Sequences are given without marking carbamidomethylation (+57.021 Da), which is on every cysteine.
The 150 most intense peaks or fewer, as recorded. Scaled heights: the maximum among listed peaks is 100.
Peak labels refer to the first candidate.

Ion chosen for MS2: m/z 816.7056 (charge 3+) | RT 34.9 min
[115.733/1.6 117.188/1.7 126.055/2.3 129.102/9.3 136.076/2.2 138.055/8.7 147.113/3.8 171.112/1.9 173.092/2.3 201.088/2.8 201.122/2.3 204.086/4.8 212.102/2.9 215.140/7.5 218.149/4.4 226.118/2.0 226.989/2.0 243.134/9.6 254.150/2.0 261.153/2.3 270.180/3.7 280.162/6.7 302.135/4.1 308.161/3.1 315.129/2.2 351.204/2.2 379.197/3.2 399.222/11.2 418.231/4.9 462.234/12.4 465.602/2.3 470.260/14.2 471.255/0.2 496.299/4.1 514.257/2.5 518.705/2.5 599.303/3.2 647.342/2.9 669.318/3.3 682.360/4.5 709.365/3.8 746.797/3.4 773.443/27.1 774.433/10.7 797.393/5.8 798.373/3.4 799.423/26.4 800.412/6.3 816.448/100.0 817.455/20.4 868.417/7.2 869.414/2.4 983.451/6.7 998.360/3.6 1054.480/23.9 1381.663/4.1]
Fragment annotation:
  496.299 y4
  682.360 y6 +AD
  797.393 y7 +D
  868.417 y8 +A
  983.451 y9 +D
  1054.480 y10 +A
  1381.663 y14
  308.161 b3 +(pyro)-QPV
  379.197 b4 +A
  709.365 b8
  462.234 b5-H2O
  280.162 a3
  351.204 a4
  869.414 y8 M+1
Top candidate: (pyro)-QPVATATGNDEGGNVADADADLHAR, very likely, 90%
Calculated mass: 2447.0949 Da; Explained intensity: 21%; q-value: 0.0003; Source protein: Charged multivesicular body protein 2a (552786, A0A7M7R9N2); Protein positions: 196-220; Protein's organism: Apis mellifera; Order not shown by the fragments: Q1-V3, T5-G8, N9-E11, G12-V15, A20-D21, L22-R25

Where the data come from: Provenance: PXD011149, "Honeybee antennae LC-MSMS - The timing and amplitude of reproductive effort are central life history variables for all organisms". The biological source of the sample is Apis mellifera. Peptides were generated by digestion with trypsin. Data were collected on Q Exactive.